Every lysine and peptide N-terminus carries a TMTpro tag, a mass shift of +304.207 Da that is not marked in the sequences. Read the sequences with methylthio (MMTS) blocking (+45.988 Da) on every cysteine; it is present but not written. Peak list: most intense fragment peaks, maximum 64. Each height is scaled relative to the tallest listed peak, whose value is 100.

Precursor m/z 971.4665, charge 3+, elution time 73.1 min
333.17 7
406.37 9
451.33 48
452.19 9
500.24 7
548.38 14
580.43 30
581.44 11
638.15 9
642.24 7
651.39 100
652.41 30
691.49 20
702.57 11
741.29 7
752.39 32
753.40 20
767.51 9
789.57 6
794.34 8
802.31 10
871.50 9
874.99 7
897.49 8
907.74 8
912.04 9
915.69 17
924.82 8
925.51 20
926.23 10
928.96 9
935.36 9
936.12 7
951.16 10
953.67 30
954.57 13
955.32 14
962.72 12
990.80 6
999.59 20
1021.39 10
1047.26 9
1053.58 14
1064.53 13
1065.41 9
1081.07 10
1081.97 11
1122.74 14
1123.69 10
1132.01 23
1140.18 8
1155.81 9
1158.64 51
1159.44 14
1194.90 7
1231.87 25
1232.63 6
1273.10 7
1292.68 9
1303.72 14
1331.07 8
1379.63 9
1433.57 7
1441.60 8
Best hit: TPQASTYSYETSDLCYTAEK
Conf.: 0.99
Modifications: only the fixed ones
Chemical formula: C114[13C]14H196N24[15N]4O44S2
Error: +0.8 ppm
Matched intensity: 50%
Bonds covered: 14 of 19
Neutral mass: 2911.378 Da
Residues whose order the peaks leave open: P2-A4, T6-Y7, S8-Y9, D13-L14
Marked peaks:
406.37,b1
451.33,y1
452.19,y1 M+1
580.43,y2
581.44,y2 M+1
651.39,y3
652.41,y3 M+1
702.57,b4
741.29,y10^2
752.39,y4
753.40,y4 M+1
767.51,b11^2
789.57,b5
897.49,y5-H2O
999.59,b15^2
1053.58,b7
1064.53,y6
1065.41,y6 M+1
1081.07,b16^2
1122.74,b17-H2O^2 or b8-H2O
1231.87,b19^2
1292.68,y8
1303.72,b9
1379.63,y9

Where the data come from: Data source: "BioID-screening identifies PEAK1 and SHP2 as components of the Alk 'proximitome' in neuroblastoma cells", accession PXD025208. The biological source of the sample is Homo sapiens. Protease used: trypsin. Fragmentation was carried out by CID, with Orbitrap Fusion Lumos as the instrument. Low-resolution MS/MS; allow 0.5 m/z on fragment masses.